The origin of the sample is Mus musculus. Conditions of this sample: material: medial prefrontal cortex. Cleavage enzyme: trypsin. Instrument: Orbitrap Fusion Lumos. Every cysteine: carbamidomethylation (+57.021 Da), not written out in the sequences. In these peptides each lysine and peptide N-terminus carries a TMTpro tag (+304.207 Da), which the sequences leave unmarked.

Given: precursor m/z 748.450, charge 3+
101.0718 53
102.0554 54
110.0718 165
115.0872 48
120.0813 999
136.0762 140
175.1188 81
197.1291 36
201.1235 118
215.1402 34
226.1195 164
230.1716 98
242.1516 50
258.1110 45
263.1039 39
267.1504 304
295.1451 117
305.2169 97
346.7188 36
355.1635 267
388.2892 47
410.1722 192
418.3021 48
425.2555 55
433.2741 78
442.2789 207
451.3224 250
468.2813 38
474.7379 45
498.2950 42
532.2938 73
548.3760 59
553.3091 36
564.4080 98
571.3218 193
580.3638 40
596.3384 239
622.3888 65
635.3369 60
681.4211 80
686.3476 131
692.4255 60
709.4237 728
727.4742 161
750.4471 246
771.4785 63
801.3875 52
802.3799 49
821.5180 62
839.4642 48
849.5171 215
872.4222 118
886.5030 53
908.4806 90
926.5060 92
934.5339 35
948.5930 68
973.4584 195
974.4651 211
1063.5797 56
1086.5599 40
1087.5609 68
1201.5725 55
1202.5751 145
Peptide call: QYLPQEVLQIYLK
How sure: 99%
Formula: C94[13C]14H173N19[15N]4O27 | Monoisotopic mass: 2242.3222 Da | Matched intensity: 29% | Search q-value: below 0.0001 | Organism: Mus musculus | Residues whose order the peaks leave open: P4-Q5, V7-I10
Marked peaks:
| m/z | ion |
|---|---|
| 101.07 | immonium Q |
| 102.06 | immonium E |
| 136.08 | immonium Y |
| 305.22 | whole tag |
| 355.16 | int PQE |
| 433.27 | b1+ |
| 451.32 | y1+ |
| 564.41 | y2+ |
| 596.34 | b2+ |
| 681.42 | a3+ |
| 709.42 | b3+ |
| 727.47 | y3+ |
| 934.53 | b5+ |
| 1063.58 | b6+ |